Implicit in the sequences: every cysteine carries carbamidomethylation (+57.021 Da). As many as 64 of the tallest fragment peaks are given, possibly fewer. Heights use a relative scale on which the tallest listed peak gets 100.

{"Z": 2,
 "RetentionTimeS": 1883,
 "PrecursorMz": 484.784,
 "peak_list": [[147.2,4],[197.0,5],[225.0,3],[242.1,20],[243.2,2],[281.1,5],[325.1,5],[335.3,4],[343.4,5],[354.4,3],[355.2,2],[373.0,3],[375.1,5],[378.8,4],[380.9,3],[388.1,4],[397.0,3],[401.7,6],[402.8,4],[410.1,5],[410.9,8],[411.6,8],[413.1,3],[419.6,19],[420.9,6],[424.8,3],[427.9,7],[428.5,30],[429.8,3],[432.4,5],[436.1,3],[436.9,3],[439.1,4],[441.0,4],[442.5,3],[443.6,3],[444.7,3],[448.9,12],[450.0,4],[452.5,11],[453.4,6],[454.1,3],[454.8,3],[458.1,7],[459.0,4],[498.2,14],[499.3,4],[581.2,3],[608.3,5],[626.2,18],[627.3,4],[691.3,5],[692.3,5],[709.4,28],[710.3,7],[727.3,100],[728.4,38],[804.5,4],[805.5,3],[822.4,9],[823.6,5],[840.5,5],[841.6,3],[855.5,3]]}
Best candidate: LKTKYGMK [0.99]
Molecular formula: C44H77N11O11S | Calculated monoisotopic mass: 967.5525 Da | Explained intensity: 55% | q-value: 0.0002 | Taxon: Schizosaccharomyces pombe | Measured neutral mass: 967.553 Da | Order not fixed by the main ion series: Y5-G6
Fragment assignments:
m/z 498.2: y_4
m/z 626.2: y_5 +K
m/z 727.3: y_6 +T
m/z 855.5: y_7 +K
m/z 428.5: y_7^2+
m/z 242.1: b_2 +LK
m/z 691.3: b_6
m/z 822.4: b_7 +M
m/z 709.4: y_6-H2O
m/z 225.0: b_2-NH3
m/z 325.1: b_3-H2O
m/z 454.1: b_4-NH3
m/z 804.5: b_7-H2O
m/z 499.3: y_4 M+1
m/z 627.3: y_5 M+1
m/z 728.4: y_6 M+1

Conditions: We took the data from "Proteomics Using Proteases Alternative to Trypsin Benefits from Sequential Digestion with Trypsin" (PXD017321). The biological source of the sample is Schizosaccharomyces pombe OY26. The measurements used LTQ Orbitrap Elite as the mass spectrometer and CID for fragmentation. The fragment scans are low resolution (about ±0.5 m/z).